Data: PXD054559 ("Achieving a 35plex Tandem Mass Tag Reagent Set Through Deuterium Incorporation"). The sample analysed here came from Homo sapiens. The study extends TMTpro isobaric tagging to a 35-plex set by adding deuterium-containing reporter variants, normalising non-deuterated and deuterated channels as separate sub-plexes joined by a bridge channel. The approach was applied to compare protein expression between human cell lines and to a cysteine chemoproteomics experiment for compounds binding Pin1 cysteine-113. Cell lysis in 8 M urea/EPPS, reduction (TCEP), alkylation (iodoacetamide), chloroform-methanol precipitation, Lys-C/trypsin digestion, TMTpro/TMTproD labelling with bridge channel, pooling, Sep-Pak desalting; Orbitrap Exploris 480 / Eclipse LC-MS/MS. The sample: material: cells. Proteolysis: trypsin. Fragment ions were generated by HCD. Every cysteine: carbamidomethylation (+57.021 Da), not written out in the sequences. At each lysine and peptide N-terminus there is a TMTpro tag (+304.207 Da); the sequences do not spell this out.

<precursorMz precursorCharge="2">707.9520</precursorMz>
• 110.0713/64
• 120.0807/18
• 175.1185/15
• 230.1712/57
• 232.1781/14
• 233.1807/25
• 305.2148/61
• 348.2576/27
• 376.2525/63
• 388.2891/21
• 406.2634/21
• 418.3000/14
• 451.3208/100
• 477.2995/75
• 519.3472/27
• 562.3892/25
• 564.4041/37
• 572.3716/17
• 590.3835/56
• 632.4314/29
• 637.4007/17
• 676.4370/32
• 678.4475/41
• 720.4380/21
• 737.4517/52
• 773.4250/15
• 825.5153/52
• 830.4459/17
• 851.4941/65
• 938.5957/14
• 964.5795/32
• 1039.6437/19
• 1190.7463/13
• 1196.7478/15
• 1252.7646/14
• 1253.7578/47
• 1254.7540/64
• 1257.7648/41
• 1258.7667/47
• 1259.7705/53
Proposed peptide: ATIFNLK (prob. 0.99)
Molecular formula: C54[13C]14H113N11[15N]4O16; Precursor error: +3.8 ppm; Bond coverage: 6 of 6; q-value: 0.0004; Protein match: Eukaryotic translation initiation factor 2A (EIF2A, Q9BY44); Protein positions: 299-305; Precursor neutral mass: 1413.889 Da; Residues the ladder does not order: none
Ion assignments:
immonium F	120.0807
cleaved tag	305.2148
a1	348.2576
b1	376.2525
y1	451.3208
b2	477.2995
a3	562.3892
y2	564.4041
b3-18	572.3716
b3	590.3835
y3	678.4475
b4	737.4517
y4	825.5153
b5	851.4941
y5	938.5957
b6	964.5795
y6	1039.6437